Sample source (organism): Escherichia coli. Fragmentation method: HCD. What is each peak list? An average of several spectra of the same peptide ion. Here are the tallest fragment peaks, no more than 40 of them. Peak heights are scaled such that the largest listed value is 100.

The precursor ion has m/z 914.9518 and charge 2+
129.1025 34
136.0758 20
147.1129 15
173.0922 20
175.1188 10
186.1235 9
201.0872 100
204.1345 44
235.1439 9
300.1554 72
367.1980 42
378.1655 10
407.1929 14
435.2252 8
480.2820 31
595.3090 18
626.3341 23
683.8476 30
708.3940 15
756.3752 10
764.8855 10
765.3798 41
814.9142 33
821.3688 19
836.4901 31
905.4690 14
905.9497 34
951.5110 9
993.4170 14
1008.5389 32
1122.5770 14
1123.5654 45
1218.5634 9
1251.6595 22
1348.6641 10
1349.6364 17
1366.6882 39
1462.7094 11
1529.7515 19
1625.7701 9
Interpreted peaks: 129.1025 (y1-H2O) | 136.0758 (Imm-Y) | 147.1129 (y1) | 173.0922 (a2) | 186.1235 (y2-H2O) | 201.0872 (b2) | 204.1345 (y2) | 300.1554 (b3) | 367.1980 (y3) | 378.1655 (internal VYN[Deamidated]) | 407.1929 (internal YN[Deamidated]K) | 480.2820 (y4) | 595.3090 (y5) | 626.3341 (y11++) | 683.8476 (y12++) | 708.3940 (y6) | 756.3752 (y13-H2O++) | 765.3798 (y13++) | 814.9142 (y14++) | 821.3688 (b7) | 836.4901 (y7) | 905.9497 (prec-H2O++) | 951.5110 (y8) | 993.4170 (b9) | 1008.5389 (y9) | 1123.5654 (y10) | 1251.6595 (y11) | 1349.6364 (b12) | 1366.6882 (y12) | 1462.7094 (b13) | 1529.7515 (y13) | 1625.7701 (b14)
Sequences that fit:
1. AEVYN[Deamidated]KDGN[Deamidated]KLDLYGK | 0.99
Modifications: deamidation on N5 and deamidation on N9; Monoisotopic mass: 1827.8891 Da; Matched intensity: 91%; Backbone bonds with an ion: 14 of 15; Order not fixed by the main ion series: A1-E2